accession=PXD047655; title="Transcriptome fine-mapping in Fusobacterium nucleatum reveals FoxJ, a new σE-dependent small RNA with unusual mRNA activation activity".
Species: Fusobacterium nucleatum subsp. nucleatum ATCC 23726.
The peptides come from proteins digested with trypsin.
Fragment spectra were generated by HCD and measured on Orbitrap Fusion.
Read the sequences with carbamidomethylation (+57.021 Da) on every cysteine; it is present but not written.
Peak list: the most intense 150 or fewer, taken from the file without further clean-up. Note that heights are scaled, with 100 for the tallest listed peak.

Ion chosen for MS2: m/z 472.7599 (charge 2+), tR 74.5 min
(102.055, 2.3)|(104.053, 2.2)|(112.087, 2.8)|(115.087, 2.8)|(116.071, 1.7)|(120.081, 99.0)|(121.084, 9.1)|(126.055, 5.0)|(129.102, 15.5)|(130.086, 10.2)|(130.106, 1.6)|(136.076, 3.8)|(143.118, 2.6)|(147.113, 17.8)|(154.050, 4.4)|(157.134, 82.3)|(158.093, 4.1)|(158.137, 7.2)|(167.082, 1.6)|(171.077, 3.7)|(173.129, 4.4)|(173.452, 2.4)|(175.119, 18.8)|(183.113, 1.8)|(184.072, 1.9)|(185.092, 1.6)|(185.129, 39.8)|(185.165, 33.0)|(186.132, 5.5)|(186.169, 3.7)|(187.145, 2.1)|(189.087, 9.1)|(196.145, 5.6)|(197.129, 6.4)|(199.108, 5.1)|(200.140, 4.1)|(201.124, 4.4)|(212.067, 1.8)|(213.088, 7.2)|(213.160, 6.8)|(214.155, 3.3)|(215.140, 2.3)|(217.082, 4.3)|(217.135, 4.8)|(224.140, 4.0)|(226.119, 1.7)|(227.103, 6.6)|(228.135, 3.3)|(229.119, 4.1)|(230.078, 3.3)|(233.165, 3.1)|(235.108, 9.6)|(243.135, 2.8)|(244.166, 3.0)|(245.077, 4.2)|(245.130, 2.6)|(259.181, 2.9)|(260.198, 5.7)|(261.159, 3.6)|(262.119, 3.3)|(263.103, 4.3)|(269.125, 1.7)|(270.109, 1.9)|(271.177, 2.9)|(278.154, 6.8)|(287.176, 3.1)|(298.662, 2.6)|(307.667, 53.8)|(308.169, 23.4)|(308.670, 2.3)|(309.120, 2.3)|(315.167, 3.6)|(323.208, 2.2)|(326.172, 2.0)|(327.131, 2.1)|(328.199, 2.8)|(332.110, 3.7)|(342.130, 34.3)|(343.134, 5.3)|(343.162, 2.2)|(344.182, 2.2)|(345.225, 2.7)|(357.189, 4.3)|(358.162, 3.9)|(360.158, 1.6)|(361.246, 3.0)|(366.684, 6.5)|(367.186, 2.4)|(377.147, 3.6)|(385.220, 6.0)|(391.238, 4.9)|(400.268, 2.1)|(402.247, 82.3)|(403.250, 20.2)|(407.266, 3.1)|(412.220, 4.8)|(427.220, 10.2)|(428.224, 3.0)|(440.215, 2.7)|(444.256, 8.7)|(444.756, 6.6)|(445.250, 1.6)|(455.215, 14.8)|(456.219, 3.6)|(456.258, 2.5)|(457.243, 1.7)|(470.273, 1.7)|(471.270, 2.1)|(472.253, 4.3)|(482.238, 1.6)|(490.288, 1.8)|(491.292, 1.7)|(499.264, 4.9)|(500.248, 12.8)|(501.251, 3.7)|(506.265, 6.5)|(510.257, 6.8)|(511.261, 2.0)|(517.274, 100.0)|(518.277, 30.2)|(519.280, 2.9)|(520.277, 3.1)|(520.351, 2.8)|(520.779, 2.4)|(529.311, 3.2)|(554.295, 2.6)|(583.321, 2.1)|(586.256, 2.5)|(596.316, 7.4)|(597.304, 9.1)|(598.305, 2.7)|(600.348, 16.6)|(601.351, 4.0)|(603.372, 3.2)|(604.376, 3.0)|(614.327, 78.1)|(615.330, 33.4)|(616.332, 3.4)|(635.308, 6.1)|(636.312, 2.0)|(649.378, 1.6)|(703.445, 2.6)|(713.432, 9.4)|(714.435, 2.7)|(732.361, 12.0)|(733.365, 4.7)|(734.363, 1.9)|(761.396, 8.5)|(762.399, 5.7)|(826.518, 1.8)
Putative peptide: VLPEDLMK
Confidence in the match: 0.90
Other candidates: none
Mods: none
Formula: C42H73N9O13S
Theoretical neutral mass: 943.5049 Da
Precursor mass error: +0.4 ppm
Bond coverage: 6 of 7
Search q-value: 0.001
Protein: ATP-dependent Clp protease ATP-binding subunit ClpX (clpX, Q8RHJ9)
Protein positions: 299-306
Organism: Fusobacterium nucleatum
Neutral mass: 943.505 Da
Order not fixed by the main ion series: V1-L2
Peak annotations:
147.11,y1 +K
278.15,y2 +M
391.24,y3 +L
506.27,y4 +D
635.31,y5 +E
732.36,y6 +P
366.68,y6++
213.16,b2 +VL
129.10,y1-H2O
130.09,y1-NH3
185.17,a2
102.06,immonium E
104.05,immonium M
130.11,y1-H2O 13C
186.17,a2 13C
367.19,y6++ 13C
636.31,y5 13C
733.37,y6 13C
734.36,y6 13C2